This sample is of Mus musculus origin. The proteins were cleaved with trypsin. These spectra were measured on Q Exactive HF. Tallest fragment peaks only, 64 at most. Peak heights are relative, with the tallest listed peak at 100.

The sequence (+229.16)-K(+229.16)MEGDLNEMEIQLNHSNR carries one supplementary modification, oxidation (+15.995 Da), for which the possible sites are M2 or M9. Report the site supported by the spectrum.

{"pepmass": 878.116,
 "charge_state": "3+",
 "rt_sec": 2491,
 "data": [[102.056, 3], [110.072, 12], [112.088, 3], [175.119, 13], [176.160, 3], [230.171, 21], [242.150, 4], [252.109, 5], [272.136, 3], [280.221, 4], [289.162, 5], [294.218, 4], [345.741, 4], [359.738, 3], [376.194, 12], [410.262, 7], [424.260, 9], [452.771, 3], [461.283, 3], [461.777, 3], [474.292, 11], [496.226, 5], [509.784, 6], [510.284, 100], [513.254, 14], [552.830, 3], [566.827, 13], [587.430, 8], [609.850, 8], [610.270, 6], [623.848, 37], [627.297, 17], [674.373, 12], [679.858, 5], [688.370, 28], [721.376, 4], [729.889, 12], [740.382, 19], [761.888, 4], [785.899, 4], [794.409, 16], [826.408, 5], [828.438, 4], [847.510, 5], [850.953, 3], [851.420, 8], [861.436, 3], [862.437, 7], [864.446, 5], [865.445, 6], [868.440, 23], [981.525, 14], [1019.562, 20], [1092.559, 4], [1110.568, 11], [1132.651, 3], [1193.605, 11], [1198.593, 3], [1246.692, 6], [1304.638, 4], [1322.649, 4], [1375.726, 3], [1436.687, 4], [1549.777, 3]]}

M9 bears the modification, and the peptide is (+229.16)-K(+229.16)MEGDLNEM(+15.99)EIQLNHSNR. A modification at M9 accounts for b5++ at 510.284, b7++ at 623.848 and b8++ at 688.370, whereas one at M2 does not.

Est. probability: 0.99
Matched peaks: {"b5++": 510.284, "b7++": 623.848, "b8++": 688.370, "y7+": 868.440, "cleaved tag": 230.171, "b5+": 1019.562, "y6+": 740.382, "y5+": 627.297, "y8+": 981.525, "y4+": 513.254, "y1+": 175.119, "b6++": 566.827, "imm. H": 110.072, "y3+": 376.194, "y10-CH4SO+": 1193.605, "y9+": 1110.568, "b3++": 424.260, "y7-NH3+": 851.420, "b1+": 587.430, "y5-NH3+": 610.270, "b7+": 1246.692, "int NH": 252.109, "y2+": 289.162, "b10++": 826.408, "b3+": 847.510, "b8-NH3++": 679.858, "y4-NH3+": 496.226, "y9-H2O+": 1092.559, "b1++": 294.218, "b9++": 761.888, "y11-CH4SO+": 1322.649, "y12-CH4SO+": 1436.687, "int IQ": 242.150, "b6+": 1132.651, "b4++": 452.771, "b8+": 1375.726, "b2++": 359.738, "y13-CH4SO+": 1549.777, "imm. E": 102.056, "y2-NH3+": 272.136, "imm. R-NH3": 112.088}